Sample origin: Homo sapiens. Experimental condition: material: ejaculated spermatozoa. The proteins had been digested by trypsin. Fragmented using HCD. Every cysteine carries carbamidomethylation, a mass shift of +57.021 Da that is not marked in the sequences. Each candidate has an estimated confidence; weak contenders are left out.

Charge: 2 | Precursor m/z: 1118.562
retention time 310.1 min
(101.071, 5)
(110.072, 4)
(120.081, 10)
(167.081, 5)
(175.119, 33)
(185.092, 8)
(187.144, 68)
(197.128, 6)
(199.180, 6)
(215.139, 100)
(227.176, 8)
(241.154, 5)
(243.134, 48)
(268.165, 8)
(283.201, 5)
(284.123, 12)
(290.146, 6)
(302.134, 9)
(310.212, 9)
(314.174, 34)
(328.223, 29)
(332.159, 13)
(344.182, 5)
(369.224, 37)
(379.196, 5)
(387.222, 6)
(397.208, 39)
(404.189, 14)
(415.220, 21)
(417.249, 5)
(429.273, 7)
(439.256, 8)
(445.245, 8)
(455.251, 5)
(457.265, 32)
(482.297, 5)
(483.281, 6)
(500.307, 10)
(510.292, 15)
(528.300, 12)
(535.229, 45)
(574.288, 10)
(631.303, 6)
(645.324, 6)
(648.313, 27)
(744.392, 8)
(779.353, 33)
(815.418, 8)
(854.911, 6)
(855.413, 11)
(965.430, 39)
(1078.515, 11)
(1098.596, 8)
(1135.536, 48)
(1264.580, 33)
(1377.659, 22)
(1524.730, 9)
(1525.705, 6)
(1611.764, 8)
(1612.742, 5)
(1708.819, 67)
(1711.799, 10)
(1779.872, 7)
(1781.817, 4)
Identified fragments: 120.081 [imm. F]; 167.081 [internal PS-H2O]; 175.119 [y1]; 185.092 [internal PS]; 187.144 [a2]; 197.128 [b2-H2O]; 199.180 [internal II-CO]; 215.139 [b2]; 227.176 [internal II]; 243.134 [internal IE]; 290.146 [y2]; 310.212 [b3-H2O]; 328.223 [b3]; 332.159 [internal PSF]; 404.189 [y3]; 429.273 [a4]; 439.256 [b4-H2O]; 445.245 [internal PSFL]; 457.265 [b4]; 500.307 [a5]; 510.292 [b5-H2O]; 528.300 [b5]; 535.229 [y4]; 574.288 [internal PSFLE]; 648.313 [y5]; 779.353 [y6]; 854.911 [y14^2+]; 855.413 [y14^2+ 13C]; 965.430 [y7]; 1078.515 [y8]; 1135.536 [y9]; 1264.580 [y10]; 1377.659 [y11]; 1524.730 [y12]; 1611.764 [y13]; 1708.819 [y14]
Peptide matches:
- TIIEAPSFLEGLWMIMNDR	very strong
Formula: C101H158N24O29S2 | Backbone bonds with an ion: 17 of 18 | Residues the ladder does not order: T1-I2